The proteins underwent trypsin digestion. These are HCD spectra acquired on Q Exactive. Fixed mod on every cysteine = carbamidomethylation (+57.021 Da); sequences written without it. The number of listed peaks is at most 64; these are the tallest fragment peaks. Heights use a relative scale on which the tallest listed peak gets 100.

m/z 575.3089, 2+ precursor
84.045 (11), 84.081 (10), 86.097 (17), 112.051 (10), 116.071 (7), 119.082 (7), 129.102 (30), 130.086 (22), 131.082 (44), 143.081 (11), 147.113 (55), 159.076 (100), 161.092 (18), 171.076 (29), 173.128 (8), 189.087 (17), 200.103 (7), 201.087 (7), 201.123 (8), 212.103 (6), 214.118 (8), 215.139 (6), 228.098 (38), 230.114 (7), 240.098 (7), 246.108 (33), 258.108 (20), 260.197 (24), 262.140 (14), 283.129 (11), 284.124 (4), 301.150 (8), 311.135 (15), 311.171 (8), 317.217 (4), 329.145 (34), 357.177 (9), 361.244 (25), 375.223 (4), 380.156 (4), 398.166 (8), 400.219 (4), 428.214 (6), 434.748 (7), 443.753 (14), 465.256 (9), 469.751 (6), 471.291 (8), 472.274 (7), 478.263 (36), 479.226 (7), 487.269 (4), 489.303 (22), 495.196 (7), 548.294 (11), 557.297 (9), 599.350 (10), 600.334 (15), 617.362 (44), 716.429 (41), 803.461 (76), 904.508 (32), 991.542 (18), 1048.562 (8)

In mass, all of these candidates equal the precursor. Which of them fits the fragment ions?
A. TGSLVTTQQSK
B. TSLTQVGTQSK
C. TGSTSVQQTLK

C, which is TGSTSVQQTLK. b and y ions with a match: 6 for A, 3 for B and 12 for C.

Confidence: very strong, 99%
Peak labels: 84.045 = immonium Q-NH3 | 84.081 = immonium K-NH3 | 86.097 = immonium L/I | 129.102 = y1-H2O | 130.086 = y1-NH3 | 131.082 = a2 | 147.113 = y1 | 159.076 = b2 | 161.092 = internal-ST-CO | 171.076 = internal-ST-H2O | 189.087 = internal-ST | 212.103 = internal-QT-H2O | 215.139 = internal-TL | 228.098 = b3-H2O | 230.114 = internal-QT | 246.108 = b3 | 260.197 = y2 | 329.145 = b4-H2O | 361.244 = y3 | 443.753 = y8-H2O++ | 471.291 = y4-H2O | 472.274 = y4-NH3 | 487.269 = y9-H2O++ | 489.303 = y4 | 599.350 = y5-H2O | 600.334 = y5-NH3 | 617.362 = y5 | 716.429 = y6 | 803.461 = y7 | 904.508 = y8 | 991.542 = y9 | 1048.562 = y10